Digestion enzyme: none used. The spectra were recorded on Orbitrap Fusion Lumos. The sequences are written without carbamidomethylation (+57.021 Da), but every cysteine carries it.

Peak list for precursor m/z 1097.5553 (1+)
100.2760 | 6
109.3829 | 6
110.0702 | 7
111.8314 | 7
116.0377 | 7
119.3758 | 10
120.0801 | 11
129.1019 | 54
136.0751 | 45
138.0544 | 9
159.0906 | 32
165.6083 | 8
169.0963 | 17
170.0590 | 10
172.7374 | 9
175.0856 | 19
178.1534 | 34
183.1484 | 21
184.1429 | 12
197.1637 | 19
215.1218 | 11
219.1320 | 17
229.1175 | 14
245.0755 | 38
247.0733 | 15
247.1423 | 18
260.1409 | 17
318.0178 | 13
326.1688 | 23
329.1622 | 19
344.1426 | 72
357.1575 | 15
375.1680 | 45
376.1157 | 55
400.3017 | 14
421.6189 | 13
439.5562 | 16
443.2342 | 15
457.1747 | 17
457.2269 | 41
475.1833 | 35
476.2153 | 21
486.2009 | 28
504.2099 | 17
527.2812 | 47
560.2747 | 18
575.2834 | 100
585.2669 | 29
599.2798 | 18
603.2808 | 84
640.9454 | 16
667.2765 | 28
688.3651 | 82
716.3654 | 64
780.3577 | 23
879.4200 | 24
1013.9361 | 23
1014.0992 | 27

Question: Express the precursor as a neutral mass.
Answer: A neutral mass of 1096.548 Da follows from (m/z − 1.00728) × 1.

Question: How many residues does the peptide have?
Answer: 9 residues.

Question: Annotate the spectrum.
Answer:
219.13 → y2 +SI
260.14 → b2 +KM
375.17 → b3 +D
504.21 → b4 +E
603.28 → b5 +V
716.37 → b6 +L
879.42 → b7 +Y
486.20 → b4-18
585.27 → b5-18
476.22 → a4
575.28 → a5
688.37 → a6
344.14 → int DEV
376.12 → int MDE
457.23 → int DEVL
475.18 → int MDEV
136.08 → imm Y

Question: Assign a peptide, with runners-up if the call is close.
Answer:
- KMDEVLYSI, probability 0.99